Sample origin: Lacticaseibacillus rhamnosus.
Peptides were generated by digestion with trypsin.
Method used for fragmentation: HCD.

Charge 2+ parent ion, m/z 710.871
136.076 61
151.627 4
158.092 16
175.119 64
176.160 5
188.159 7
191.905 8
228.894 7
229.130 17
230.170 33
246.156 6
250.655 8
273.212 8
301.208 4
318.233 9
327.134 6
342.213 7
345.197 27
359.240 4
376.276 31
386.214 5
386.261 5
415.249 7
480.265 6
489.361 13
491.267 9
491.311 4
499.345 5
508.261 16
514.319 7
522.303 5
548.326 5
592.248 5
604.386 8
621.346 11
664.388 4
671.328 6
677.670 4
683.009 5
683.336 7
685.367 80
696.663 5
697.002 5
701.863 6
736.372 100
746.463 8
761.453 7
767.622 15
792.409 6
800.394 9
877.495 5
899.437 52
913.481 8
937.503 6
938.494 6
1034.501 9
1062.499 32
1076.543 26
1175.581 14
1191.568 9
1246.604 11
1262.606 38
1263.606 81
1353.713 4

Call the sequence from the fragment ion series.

The precursor appears at m/z 710.871 with charge 2+; its neutral mass is 1419.727 Da.

We read the y series from the C-terminus, starting from water plus a proton (19.018):
y1 175.119: +156.101 = R
y2 246.156: +71.037 = A
y3 359.240: +113.084 = L/I
y4 522.303: +163.063 = Y
y5 685.367: +163.064 = Y
y6 800.394: +115.027 = D
y7 913.481: +113.087 = L/I
y8 1076.543: +163.062 = Y
Last y -> MH+ (whole peptide): 344.19 = D with the terminal +229.16

b series, N-terminal end first, starting from the mass of a proton (1.007):
b1 345.197: +344.190 = D with the terminal +229.16
b2 508.261: +163.064 = Y
b3 621.346: +113.085 = L/I
b4 736.372: +115.026 = D
b5 899.437: +163.065 = Y
b6 1062.499: +163.062 = Y
b7 1175.581: +113.082 = L/I
Remaining mass between the last b ion and MH+ - H2O: 227.14 = tentatively A + R, or L/I + N, or Q + V, order unknown

We match the spectrum to [TMT6plex]-DYIDYYLAR, calculated mass 1419.724 Da. Caveat: nothing in these steps tells L from I.

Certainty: confident
Peak identities:
- 136.076: imm Y
- 158.092: y1-NH3
- 175.119: y1
- 229.130: y2-NH3
- 230.170: cleaved tag
- 246.156: y2
- 327.134: internal YY
- 342.213: y3-NH3
- 345.197: b1
- 359.240: y3
- 480.265: a2
- 508.261: b2
- 522.303: y4
- 621.346: b3
- 685.367: y5
- 701.863: parent-H2O++
- 736.372: b4
- 800.394: y6
- 899.437: b5
- 913.481: y7
- 1034.501: a6
- 1062.499: b6
- 1076.543: y8
- 1175.581: b7